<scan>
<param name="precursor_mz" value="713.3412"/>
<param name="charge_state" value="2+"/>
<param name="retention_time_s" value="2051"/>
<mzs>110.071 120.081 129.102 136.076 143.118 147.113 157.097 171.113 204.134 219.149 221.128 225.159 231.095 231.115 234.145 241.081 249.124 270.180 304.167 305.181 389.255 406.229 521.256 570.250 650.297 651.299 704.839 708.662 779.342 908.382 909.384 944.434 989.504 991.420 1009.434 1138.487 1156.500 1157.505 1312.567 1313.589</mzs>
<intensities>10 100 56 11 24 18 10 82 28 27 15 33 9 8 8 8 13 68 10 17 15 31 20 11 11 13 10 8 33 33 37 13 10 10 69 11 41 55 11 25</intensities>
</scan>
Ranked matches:
#1 IGVFTEEEDTTGK (confidence 0.99)
PTMs: none | Formula: C61H96N14O25 | Theoretical neutral mass: 1424.6671 Da | Matched intensity: 78% | Cleavages seen: 11 of 12 | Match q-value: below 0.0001 | Protein match: Calcium-transporting ATPase sarcoplasmic/endoplasmic reticulum type (LOC103514384, A0A3Q0J8X5) | Species: Diaphorina citri | Residues the ladder does not order: I1-G2
Identified fragments: imm. F (120.081); y1-H2O (129.102); a2 (143.118); y1 (147.113); internal GV (157.097); b2 (171.113); y2 (204.134); internal FT-CO (221.128); internal TE (231.095); internal FT (249.124); b3 (270.180); internal GVF (304.167); y3 (305.181); y4 (406.229); y5 (521.256); y6 (650.297); y7 (779.342); y8 (908.382); y8 13C (909.384); y9-H2O (991.420); y9 (1009.434); y10-H2O (1138.487); y10 (1156.500); y10 13C (1157.505)

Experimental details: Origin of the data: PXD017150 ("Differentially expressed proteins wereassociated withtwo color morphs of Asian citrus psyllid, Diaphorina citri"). Taxonomy: Diaphorina citri. The protease used was trypsin. The data come from Q Exactive.